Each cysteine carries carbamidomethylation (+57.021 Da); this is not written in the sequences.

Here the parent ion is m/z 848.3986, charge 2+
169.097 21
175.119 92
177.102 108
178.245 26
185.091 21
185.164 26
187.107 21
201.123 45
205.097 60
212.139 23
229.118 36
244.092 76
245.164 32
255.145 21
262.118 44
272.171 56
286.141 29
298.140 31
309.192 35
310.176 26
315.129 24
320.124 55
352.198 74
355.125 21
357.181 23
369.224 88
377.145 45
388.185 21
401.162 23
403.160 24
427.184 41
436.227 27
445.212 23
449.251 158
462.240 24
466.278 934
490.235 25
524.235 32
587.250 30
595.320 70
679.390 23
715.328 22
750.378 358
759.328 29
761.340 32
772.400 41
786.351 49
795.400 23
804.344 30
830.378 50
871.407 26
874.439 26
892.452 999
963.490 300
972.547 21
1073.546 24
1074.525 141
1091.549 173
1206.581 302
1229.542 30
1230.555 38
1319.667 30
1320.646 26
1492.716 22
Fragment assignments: 169.097 internal-AP, 175.119 y1, 177.102 a2, 201.123 internal-DL-CO, 205.097 b2, 229.118 internal-DL, 244.092 internal-DQ, 255.145 y2-NH3, 262.118 b3, 272.171 y2, 286.141 internal-GDL, 298.140 internal-PAE, 315.129 internal-DQA, 320.124 internal-FGD, 352.198 y3-NH3, 369.224 y3, 377.145 b4, 427.184 internal-PAEE, 449.251 y4-NH3, 466.278 y4, 490.235 b5, 524.235 internal-PAEEP, 587.250 b6-H2O, 595.320 y5, 795.400 y7, 874.439 y8-H2O, 892.452 y8, 963.490 y9, 1073.546 y10-H2O, 1074.525 y10-NH3, 1091.549 y10, 1206.581 y11, 1319.667 y12
Best candidate: GFGDLDQAPAEEPPPR
Confidence in the match: 99%
Other contenders: none
Modifications: none
Mass error: -4.3 ppm
Intensity explained: 78%
Cleavages seen: 13 of 15
Source protein: Uncharacterized protein (g.33585, A0A1B6ERD3)
Protein positions: 89-104
Measured neutral mass: 1694.783 Da
Termini: one end was not made by the enzyme

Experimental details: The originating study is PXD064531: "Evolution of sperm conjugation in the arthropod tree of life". Proteins were subjected to digestion with trypsin. The mass spectrometer was Orbitrap Fusion Lumos.